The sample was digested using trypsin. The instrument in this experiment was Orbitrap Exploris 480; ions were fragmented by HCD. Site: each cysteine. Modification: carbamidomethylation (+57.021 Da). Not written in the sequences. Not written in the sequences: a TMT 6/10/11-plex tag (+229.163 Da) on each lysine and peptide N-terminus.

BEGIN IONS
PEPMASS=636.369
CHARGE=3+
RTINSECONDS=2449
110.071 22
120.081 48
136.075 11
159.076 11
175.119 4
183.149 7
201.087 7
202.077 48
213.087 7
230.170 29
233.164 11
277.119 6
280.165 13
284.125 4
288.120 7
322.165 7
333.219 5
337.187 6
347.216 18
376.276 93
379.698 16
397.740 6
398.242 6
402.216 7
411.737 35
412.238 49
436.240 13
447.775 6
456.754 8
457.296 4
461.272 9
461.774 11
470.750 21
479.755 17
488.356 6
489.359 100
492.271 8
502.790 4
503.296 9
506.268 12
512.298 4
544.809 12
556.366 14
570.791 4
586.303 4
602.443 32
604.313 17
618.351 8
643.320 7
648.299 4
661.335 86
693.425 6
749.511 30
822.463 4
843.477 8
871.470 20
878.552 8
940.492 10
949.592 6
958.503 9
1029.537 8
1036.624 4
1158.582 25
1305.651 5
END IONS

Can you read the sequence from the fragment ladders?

The precursor, m/z 636.369 with charge state 3+, has neutral mass 1906.085 Da.

Take water plus a proton (19.018) as the start and read the y series from the C-terminus:
y1 376.276: +357.258 = K(+229.16)
y2 489.359: +113.083 = L/I
y3 602.443: +113.084 = L/I
y4 749.511: +147.068 = F
y5 878.552: +129.041 = E
y6 949.592: +71.040 = A
y7 1036.624: +87.032 = S
Last y ion to MH+: 870.47 = an open gap

The b-ion series, read from the N-terminus, with a start of 1.007 (one proton):
b2 402.216: +401.209 = possibly D + G, after taking off the terminal +229.16
b4 604.313: +202.097 = possibly A + M, or T + T
b5 661.335: +57.022 = G
b7 871.470: +210.135 = possibly L/I + P
b8 958.503: +87.033 = S
b9 1029.537: +71.034 = A
b10 1158.582: +129.045 = E
b11 1305.651: +147.069 = F
Between the last b ion and the whole peptide (MH+ - H2O): 583.43 = an open gap

Putting the steps together: <gap 401.209><gap 202.097>G<gap 210.135>SAEFLLK. This is not a full sequence. I and L are not distinguished.

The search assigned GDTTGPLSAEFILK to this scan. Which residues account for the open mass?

401.209: (+229.16)-GD, 401.211 by calculation
202.097: TT, 202.095 by calculation
210.135: PL, 210.137 by calculation
Calculated mass 1906.082 Da; observed 1906.085 Da.

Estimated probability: 0.99
Assignments: y1+ 376.276, y2+ 489.359, y3+ 602.443, y4+ 749.511, y5+ 878.552, y6+ 949.592, y7+ 1036.624, b2+ 402.216, b4+ 604.313, b5+ 661.335, b7+ 871.470, b8+ 958.503, b9+ 1029.537, b10+ 1158.582, b11+ 1305.651, b4-H2O+ 586.303, b5-H2O+ 643.320, b8-H2O+ 940.492, a7+ 843.477, TG internal 159.076, AE internal 201.087, EF internal 277.119, SAE internal 288.120, immonium F 120.081, whole tag 230.170